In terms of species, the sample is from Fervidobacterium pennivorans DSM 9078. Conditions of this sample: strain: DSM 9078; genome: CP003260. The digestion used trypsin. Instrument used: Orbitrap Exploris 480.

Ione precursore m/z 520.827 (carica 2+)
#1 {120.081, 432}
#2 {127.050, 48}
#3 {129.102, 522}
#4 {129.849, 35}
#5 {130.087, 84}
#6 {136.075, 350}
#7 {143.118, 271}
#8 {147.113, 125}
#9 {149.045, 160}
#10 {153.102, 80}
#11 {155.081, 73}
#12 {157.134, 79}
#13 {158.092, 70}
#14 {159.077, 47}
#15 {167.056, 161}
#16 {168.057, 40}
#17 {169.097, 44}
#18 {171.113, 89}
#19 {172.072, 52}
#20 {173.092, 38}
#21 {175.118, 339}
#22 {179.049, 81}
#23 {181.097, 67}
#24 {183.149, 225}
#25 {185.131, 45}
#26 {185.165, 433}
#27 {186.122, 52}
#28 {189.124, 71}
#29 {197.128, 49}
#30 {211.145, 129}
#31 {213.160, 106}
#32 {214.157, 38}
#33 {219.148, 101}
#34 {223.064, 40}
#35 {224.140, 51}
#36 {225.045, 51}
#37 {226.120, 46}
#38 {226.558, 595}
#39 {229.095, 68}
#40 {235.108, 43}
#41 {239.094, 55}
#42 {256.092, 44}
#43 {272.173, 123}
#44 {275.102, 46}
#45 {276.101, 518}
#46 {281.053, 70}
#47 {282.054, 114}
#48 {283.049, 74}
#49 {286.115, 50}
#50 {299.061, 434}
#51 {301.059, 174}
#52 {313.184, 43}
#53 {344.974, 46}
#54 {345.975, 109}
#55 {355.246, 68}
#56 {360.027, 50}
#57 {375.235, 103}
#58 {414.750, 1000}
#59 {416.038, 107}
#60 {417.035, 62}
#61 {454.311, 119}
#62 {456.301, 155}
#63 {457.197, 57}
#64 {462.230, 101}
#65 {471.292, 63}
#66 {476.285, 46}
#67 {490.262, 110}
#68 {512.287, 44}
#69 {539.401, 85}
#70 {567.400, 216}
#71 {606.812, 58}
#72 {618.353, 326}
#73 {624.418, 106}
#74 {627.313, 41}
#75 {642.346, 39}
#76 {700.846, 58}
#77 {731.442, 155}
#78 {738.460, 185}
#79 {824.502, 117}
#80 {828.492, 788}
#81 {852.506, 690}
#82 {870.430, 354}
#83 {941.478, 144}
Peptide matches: {"VLPLKDLSR": 0.99}
Mods: none; Chemical formula: C47H85N13O13; Monoisotopic mass: 1039.6390 Da; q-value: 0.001; Precursor neutral mass: 1039.639 Da
Identified fragments: 158.092 (y1-NH3); 175.118 (y1); 185.165 (a2); 213.160 (b2); 375.235 (y3); 414.750 (y7(2+)); 471.292 (y8(2+)); 490.262 (y4); 618.353 (y5); 731.442 (y6); 828.492 (y7)